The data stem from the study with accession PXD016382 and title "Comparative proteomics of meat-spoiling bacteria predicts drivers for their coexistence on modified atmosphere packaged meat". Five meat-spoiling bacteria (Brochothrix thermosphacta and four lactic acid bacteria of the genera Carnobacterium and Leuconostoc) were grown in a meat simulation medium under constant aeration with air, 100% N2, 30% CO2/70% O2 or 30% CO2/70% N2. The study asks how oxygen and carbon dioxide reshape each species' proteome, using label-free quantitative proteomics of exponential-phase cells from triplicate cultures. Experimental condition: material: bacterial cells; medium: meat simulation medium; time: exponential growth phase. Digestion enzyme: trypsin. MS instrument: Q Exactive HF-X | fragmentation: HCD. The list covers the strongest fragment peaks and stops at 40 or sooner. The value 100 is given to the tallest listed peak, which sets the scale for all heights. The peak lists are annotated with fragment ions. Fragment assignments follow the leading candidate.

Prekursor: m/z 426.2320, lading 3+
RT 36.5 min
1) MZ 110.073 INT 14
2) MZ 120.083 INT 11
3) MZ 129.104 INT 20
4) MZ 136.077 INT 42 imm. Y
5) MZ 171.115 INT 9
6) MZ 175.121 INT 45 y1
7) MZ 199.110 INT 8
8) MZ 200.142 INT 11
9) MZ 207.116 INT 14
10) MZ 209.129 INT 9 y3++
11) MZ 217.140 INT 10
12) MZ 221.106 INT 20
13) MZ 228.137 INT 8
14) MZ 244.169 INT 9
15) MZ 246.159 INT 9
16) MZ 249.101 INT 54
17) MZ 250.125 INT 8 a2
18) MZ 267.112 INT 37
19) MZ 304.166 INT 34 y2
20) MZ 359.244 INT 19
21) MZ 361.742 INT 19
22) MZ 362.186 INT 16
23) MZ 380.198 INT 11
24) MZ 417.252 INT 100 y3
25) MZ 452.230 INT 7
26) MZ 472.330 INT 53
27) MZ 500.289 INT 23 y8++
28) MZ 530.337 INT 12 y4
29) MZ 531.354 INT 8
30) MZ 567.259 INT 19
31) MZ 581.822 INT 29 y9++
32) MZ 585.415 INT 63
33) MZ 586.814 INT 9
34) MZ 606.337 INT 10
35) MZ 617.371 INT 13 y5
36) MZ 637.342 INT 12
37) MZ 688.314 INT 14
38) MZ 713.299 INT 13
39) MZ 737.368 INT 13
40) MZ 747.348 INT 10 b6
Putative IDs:
1. NYRPESIIER (0.99)
Molecular formula: C55H89N17O18; Monoisotopic mass: 1275.6571 Da; Backbone bonds with an ion: 7 of 9; Observed mass: 1275.674 Da; Order taken from the database: R3-E5
Likely co-fragmented peptide: EHILLAR, 2+, precursor 426.26. Ions: 246.159: y2, 267.112: b2, 359.244: y3, 380.198: b3, 472.330: y4, 585.415: y5